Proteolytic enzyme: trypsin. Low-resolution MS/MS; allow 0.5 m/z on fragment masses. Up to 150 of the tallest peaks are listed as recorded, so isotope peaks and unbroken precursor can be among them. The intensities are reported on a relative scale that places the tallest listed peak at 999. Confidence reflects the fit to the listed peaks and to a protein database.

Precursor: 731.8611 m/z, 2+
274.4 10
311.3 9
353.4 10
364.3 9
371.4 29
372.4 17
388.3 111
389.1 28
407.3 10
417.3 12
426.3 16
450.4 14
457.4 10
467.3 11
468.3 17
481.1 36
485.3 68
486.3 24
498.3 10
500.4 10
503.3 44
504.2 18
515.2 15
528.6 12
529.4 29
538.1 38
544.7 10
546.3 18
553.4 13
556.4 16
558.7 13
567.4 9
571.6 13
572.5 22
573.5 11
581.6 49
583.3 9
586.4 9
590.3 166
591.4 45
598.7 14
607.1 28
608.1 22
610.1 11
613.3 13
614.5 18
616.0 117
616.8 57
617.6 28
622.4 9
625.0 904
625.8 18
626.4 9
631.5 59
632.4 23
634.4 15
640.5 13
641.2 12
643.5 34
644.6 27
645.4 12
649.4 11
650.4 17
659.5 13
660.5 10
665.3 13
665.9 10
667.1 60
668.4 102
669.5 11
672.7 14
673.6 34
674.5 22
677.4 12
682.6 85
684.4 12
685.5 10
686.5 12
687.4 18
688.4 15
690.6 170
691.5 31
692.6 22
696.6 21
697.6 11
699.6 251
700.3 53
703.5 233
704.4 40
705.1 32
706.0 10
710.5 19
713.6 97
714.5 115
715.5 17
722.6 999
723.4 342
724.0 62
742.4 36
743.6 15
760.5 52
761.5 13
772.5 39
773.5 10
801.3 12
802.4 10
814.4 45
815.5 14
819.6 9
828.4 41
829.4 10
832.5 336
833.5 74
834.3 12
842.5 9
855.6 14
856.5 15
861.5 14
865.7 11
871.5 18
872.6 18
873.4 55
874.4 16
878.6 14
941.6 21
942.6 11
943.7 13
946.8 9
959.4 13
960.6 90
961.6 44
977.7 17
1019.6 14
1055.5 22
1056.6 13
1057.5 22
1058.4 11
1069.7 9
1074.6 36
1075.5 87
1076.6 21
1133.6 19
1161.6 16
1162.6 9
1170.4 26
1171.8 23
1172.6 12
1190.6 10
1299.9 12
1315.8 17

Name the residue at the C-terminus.
R, arginine.

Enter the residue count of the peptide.
13 amino acid residues.

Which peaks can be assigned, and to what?
388.3 -> y3 +NVR; 590.3 -> y5 +SD; 703.5 -> y6 +L; 832.5 -> y7 +E; 960.6 -> y8 +K; 1074.6 -> y9 +N; 625.0 -> y11(2+) +SS; 682.6 -> y12(2+) +D; 631.5 -> b6; 760.5 -> b7 +E; 873.4 -> b8 +L; 1075.5 -> b10 +SD; 814.4 -> y7-18; 616.0 -> y11-18(2+); 742.4 -> b7-18; 722.6 -> precursor-18(2+); 591.4 -> y5+i; 632.4 -> b6+i; 704.4 -> y6+i; 743.6 -> b7-18+i; 761.5 -> b7+i; 833.5 -> y7+i; 874.4 -> b8+i; 961.6 -> y8+i; 1076.6 -> b10+i

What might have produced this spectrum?
1. VDSSNKELSDNVR [confident]

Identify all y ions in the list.
y3, y5, y6, y7, y8, y9, y11 and y12.

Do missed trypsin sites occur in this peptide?
1 missed: after K6.

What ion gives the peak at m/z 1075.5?
The signal at m/z 1075.5 corresponds to b10, namely the first 10 residues (VDSSNKELSD), charge 1+.